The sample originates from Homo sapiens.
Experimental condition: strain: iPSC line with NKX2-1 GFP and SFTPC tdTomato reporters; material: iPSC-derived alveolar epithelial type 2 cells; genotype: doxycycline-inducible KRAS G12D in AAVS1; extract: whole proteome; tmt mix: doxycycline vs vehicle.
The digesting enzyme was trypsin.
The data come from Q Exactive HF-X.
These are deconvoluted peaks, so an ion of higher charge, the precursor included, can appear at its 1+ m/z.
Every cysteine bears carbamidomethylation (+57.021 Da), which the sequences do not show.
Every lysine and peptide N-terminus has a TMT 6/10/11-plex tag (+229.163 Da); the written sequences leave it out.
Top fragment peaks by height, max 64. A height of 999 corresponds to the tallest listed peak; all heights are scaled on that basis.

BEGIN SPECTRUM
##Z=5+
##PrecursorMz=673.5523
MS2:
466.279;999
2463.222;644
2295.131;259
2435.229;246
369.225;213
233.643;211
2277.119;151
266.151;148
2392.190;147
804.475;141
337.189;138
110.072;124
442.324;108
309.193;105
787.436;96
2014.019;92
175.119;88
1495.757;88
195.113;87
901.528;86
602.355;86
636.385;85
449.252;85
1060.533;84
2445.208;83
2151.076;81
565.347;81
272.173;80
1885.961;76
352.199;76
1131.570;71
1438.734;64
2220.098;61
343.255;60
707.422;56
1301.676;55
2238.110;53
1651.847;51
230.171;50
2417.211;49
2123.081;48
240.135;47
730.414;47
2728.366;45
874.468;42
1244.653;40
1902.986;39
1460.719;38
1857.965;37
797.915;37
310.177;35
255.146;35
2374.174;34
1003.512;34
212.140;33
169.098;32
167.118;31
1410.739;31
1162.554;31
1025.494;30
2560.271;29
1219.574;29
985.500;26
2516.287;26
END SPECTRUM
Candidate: LVCQGSEGALGHGVGPHQHSGPAPPAAVPPPR
Confidence: 99%
PTMs: only the fixed ones
Formula: C144[13C]4H232N45[15N]O42S
Mass error: -0.2 ppm
Cleavages seen: 30 of 31
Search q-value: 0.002
From protein: Egl nine homolog 1 (EGLN1, Q9GZT9)
Neutral mass: 3362.725 Da
Ions assigned: Imm-H = 110.072, int PP-CO = 167.118, int PA = 169.098, y_1+ = 175.119, int PP = 195.113, cleaved tag = 230.171, y_4++ = 233.643, int PAA = 240.135, y_2-NH3+ = 255.146, int PAP = 266.151, y_2+ = 272.173, int APPA = 337.189, b_1+ = 343.255, y_3-NH3+ = 352.199, y_3+ = 369.225, b_2+ = 442.324, y_4-NH3+ = 449.252, y_4+ = 466.279, y_5+ = 565.347, b_3+ = 602.355, y_6+ = 636.385, y_7+ = 707.422, b_4+ = 730.414, b_5+ = 787.436, b_14++ = 797.915, y_8+ = 804.475, b_6+ = 874.468, y_9+ = 901.528, b_7-H2O+ = 985.500, b_7+ = 1003.512, b_8+ = 1060.533, b_9+ = 1131.570, b_10+ = 1244.653, b_11+ = 1301.676, a_12+ = 1410.739, b_12+ = 1438.734, b_13+ = 1495.757, b_15+ = 1651.847, a_17+ = 1857.965, b_17+ = 1885.961, b_18+ = 2014.019, a_19+ = 2123.081, b_19+ = 2151.076, b_20-H2O+ = 2220.098, b_20+ = 2238.110, b_21-H2O+ = 2277.119, b_21+ = 2295.131, b_22-H2O+ = 2374.174, b_22+ = 2392.190, a_23+ = 2435.229, b_23-H2O+ = 2445.208, b_23+ = 2463.222, b_24+ = 2560.271, b_26+ = 2728.366